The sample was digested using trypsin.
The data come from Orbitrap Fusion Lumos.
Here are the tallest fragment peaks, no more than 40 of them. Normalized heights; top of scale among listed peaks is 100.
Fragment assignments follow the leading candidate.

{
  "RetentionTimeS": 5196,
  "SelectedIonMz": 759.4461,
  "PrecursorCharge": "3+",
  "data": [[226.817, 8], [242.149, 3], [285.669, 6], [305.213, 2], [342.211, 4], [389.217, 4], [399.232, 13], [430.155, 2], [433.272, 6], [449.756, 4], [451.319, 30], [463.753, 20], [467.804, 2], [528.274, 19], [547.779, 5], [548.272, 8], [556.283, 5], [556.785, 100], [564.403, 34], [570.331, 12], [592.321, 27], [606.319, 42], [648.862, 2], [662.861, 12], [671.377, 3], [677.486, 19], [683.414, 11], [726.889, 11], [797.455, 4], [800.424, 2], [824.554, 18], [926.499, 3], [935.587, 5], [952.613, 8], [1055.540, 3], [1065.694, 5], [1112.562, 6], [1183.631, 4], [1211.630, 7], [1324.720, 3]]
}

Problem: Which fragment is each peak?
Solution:
int(IQ)	242.15
b2 2+	285.67
intact tag	305.21
b3 2+	342.21
int(IQF)	389.22
b4 2+	399.23
int(NEEG)	430.16
b1	433.27
y1	451.32
b5 2+	463.75
b6 2+	528.27
b7-H2O 2+	547.78
b7-NH3 2+	548.27
b7 2+	556.79
y2	564.40
b2	570.33
b8 2+	606.32
b9 2+	662.86
y3	677.49
b3	683.41
b10 2+	726.89
b4	797.46
b11 2+	800.42
y4	824.55
b5	926.50
y5-NH3	935.59
y5	952.61
b6	1055.54
y6	1065.69
b7	1112.56
a8	1183.63
b8	1211.63
b9	1324.72

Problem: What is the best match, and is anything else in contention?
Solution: [+304.2071]-QHLNEEGVIQFLLK[+304.2071]
Estimated confidence: 99%

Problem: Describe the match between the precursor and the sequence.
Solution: The m/z should be 759.4468 in theory, so the error is -0.9 ppm.

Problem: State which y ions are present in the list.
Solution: y1, y2, y3, y4, y5 and y6.

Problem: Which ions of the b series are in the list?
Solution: b1, b2, b3, b4, b5, b6, b7, b8, b9, b10 and b11.